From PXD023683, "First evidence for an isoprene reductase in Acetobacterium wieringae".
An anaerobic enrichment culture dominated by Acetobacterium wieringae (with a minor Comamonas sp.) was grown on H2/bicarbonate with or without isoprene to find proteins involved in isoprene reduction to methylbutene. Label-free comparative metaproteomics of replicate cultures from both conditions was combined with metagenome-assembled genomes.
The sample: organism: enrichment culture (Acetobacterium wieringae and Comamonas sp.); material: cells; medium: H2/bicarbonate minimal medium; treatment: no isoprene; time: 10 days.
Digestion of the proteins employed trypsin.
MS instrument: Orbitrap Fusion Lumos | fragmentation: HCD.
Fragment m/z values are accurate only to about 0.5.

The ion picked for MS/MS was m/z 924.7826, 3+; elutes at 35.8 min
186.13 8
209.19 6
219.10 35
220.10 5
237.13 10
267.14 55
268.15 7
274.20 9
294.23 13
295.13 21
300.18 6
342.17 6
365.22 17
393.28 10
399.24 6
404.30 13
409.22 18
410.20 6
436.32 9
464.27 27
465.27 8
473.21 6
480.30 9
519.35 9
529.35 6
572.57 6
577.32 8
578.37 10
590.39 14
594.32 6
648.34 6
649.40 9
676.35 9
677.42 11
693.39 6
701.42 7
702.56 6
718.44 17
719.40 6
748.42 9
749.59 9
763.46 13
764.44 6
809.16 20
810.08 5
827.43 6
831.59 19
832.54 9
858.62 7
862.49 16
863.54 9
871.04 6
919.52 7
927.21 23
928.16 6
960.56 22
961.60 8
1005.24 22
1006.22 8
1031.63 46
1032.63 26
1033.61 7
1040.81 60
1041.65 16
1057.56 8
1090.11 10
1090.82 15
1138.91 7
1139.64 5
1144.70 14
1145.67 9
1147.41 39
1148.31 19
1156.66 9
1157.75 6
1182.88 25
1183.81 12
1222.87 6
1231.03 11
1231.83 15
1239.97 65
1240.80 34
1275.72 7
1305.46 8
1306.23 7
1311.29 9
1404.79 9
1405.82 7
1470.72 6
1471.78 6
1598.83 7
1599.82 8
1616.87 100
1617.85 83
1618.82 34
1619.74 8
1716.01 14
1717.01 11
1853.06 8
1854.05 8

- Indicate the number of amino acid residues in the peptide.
  25 residues long.

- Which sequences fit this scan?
  YMNANVAGVHVPDEMIAELQADKEK
Confidence: 99%

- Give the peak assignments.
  {"y3": 404.30, "y4": 519.35, "y5": 590.39, "y6": 718.44, "y7": 831.59, "y8": 960.56, "y9": 1031.63, "y10": 1144.70, "y11": 1275.72, "y12": 1404.79, "y14": 1616.87, "y14^2": 809.16, "y15": 1716.01, "y15^2": 858.62, "y16": 1853.06, "y16^2": 927.21, "y18^2": 1005.24, "y19^2": 1040.81, "y20^2": 1090.11, "y21^2": 1147.41, "y22^2": 1182.88, "y23^2": 1239.97, "b2": 295.13, "b3": 409.22, "b4": 480.30, "b5": 594.32, "b6": 693.39, "b10": 1057.56, "b10^2": 529.35, "b11": 1156.66, "b14^2": 749.59, "y6-17": 701.42, "y14-18": 1598.83, "y14-17": 1599.82, "b5-17": 577.32, "b11-17": 1139.64, "b16-18^2": 862.49, "a2": 267.14, "b3 isotope": 410.20, "y6 isotope": 719.40, "y7 isotope": 832.54, "y8 isotope": 961.60, "y9 isotope": 1032.63, "y10 isotope": 1145.67, "b11 isotope": 1157.75, "y12 isotope": 1405.82, "y14 isotope": 1617.85, "y15 isotope": 1717.01, "y16 isotope": 1854.05}

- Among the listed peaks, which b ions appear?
  b2, b3, b4, b5, b6, b10, b11 and b14.

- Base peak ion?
  The ion y14 gives the peak at m/z 1616.87; it corresponds to the last 14 residues (PDEMIAELQADKEK), charge 1+.